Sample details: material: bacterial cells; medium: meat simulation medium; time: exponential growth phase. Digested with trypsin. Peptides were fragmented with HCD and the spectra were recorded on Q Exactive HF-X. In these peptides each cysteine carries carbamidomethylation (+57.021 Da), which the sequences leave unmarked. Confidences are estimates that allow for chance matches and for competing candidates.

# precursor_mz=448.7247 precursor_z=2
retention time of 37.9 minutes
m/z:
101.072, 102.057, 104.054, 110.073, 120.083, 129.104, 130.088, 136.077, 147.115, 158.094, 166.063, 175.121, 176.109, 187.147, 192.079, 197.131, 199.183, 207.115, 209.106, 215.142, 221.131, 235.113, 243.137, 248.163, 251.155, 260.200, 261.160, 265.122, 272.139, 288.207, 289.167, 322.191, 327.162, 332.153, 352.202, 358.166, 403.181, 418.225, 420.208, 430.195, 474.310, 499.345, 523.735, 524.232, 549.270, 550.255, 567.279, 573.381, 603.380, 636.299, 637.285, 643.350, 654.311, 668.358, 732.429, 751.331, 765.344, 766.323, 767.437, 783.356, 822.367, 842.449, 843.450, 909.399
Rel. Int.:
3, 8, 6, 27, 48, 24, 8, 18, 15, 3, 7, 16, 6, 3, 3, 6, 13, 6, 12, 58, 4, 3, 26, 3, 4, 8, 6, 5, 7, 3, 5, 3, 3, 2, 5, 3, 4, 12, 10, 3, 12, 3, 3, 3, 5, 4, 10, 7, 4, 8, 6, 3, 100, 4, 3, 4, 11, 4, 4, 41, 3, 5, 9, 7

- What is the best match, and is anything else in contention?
  1) IESFMNR | 0.99

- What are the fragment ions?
  m/z 102.057: imm. E
m/z 104.054: imm. M
m/z 120.083: imm. F
m/z 158.094: y(1)-NH3
m/z 175.121: y(1)
m/z 207.115: internal SF-CO
m/z 215.142: a(2)
m/z 235.113: internal SF
m/z 243.137: b(2)
m/z 272.139: y(2)-NH3
m/z 289.167: y(2)
m/z 403.181: y(3)-NH3
m/z 420.208: y(3)
m/z 549.270: y(4)-H2O
m/z 550.255: y(4)-NH3
m/z 567.279: y(4)
m/z 636.299: y(5)-H2O
m/z 637.285: y(5)-NH3
m/z 654.311: y(5)
m/z 765.344: y(6)-H2O
m/z 766.323: y(6)-NH3
m/z 783.356: y(6)

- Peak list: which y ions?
  y1, y2, y3, y4, y5 and y6.

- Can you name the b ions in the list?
  b2.

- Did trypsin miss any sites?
  The peptide contains none.